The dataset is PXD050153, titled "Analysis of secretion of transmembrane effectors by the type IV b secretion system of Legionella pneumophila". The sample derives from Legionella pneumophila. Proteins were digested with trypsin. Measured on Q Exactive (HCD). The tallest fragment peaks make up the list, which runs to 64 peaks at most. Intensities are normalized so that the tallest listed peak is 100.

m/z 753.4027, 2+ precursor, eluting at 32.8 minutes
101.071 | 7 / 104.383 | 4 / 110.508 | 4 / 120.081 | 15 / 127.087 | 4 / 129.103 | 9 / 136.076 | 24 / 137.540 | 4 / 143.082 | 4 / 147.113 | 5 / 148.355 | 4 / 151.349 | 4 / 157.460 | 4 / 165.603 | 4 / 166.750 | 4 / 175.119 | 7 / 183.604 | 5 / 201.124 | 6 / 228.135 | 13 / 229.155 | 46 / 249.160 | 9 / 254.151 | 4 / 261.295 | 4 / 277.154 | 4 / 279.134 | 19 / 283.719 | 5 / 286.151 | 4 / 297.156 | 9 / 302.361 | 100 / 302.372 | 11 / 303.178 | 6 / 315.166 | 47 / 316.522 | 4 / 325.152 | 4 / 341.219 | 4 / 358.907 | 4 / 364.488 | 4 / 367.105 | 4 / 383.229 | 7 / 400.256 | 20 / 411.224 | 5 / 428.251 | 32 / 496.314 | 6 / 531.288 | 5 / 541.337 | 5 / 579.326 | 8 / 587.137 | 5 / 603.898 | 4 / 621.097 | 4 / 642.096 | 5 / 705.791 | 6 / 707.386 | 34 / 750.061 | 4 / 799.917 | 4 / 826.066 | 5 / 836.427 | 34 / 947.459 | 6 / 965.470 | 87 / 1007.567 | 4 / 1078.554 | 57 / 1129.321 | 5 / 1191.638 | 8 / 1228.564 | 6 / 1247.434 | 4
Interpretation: LSNLIEEGAYIQR, 99%
Source protein: DNA gyrase subunit B (gyrB, A0A378K0N5); Taxon: Legionella pneumophila
Matched peaks:
175.12,y_1
303.18,y_2
579.33,y_4
707.39,y_6
836.43,y_7
965.47,y_8
1078.55,y_9
1191.64,y_10
201.12,b_2
315.17,b_3
428.25,b_4
541.34,b_5
286.15,y_2-NH3
947.46,y_8-H2O
297.16,b_3-H2O
411.22,b_4-NH3
400.26,a_4
228.14,internal-NL
249.16,internal-YI-CO
277.15,internal-YI
341.22,internal-NLI
101.07,imm. Q
136.08,imm. Y